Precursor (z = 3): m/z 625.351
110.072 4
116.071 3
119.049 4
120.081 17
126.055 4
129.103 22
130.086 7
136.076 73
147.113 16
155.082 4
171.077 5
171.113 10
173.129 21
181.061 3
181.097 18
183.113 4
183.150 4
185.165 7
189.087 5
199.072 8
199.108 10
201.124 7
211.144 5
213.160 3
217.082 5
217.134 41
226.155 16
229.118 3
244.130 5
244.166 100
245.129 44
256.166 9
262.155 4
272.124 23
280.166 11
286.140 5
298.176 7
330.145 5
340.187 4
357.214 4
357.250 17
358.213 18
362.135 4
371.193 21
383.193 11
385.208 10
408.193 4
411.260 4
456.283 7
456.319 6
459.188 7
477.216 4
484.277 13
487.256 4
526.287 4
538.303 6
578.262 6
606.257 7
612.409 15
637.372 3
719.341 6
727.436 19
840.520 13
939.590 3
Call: ESYPFLPTVIDGVVLPK (99%)
Mods: none
Chemical formula: C90H140N18O25
Calculated monoisotopic mass: 1873.0237 Da
Matched intensity: 87%
Cleavages seen: 9 of 16
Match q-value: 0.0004
Protein match: Carboxylesterase 1D (Ces1d, Q8VCT4)
Position in protein: 313-329
Neutral mass: 1873.031 Da
Residues whose order the peaks leave open: E1-S2, Y3-T8, G12-V13
Interpreted peaks: 147.113 (y1), 244.166 (y2), 357.250 (y3), 456.319 (y4), 612.409 (y6), 727.436 (y7), 840.520 (y8), 939.590 (y9), 217.082 (b2), 129.103 (y1-H2O), 130.086 (y1-NH3), 226.155 (y2-H2O), 199.072 (b2-H2O), 362.135 (b3-H2O), 459.188 (b4-H2O), 606.257 (b5-H2O), 719.341 (b6-H2O), 189.087 (a2), 171.113 (int. PT-CO), 173.129 (int. TV-CO), 181.097 (int. PT-H2O), 183.113 (int. TV-H2O), 183.150 (int. LP-CO), 185.165 (int. VI-CO), 199.108 (int. PT), 201.124 (int. TV), 211.144 (int. LP), 213.160 (int. VI), 217.134 (int. PF-CO), 229.118 (int. ID), 245.129 (int. PF), 256.166 (int. GVV), 272.124 (int. DGV), 280.166 (int. PTV-H2O), 286.140 (int. IDG), 298.176 (int. PTV), 358.213 (int. PFL), 371.193 (int. DGVV), 385.208 (int. VIDG), 408.193 (int. YPF), 411.260 (int. LPTV), 526.287 (int. PTVID), 120.081 (F immonium), 136.076 (Y immonium)

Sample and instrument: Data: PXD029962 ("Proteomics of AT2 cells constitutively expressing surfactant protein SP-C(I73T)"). Taxonomy: Mus musculus. enzyme=trypsin. These are HCD spectra acquired on Q Exactive HF.